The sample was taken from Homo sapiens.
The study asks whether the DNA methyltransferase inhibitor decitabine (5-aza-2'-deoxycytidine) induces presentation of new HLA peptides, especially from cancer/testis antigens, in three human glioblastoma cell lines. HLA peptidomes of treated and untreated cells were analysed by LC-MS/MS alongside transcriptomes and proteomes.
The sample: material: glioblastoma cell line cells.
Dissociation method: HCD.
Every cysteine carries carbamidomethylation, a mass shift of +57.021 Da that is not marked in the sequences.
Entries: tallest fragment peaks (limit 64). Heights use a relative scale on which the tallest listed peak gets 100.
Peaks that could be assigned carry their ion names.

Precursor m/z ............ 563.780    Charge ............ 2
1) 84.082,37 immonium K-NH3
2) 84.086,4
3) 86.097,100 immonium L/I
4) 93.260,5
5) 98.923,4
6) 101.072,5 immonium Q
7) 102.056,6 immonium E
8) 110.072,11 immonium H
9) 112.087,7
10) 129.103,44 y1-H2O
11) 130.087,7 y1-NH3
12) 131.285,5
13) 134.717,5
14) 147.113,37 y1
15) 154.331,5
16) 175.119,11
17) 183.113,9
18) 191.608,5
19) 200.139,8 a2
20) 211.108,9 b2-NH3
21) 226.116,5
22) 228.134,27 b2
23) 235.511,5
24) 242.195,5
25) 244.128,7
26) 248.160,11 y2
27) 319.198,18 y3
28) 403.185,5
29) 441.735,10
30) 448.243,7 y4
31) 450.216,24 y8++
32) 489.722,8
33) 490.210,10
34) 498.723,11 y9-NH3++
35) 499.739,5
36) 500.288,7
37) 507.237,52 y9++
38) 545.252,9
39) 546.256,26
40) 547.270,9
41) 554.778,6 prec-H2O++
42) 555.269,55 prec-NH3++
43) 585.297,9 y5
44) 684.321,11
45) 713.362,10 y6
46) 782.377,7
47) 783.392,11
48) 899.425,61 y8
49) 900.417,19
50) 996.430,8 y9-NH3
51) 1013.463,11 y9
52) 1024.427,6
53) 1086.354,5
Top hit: LNGEQHEATK
P(correct): 99%
Alternative assignments: none
Mods: none
Theoretical neutral mass: 1125.5415 Da
Source protein: Tetratricopeptide repeat protein 21B (TTC21B, Q7Z4L5)
Taxon: Homo sapiens
Measured neutral mass: 1125.545 Da
Order taken from the database: G3-E4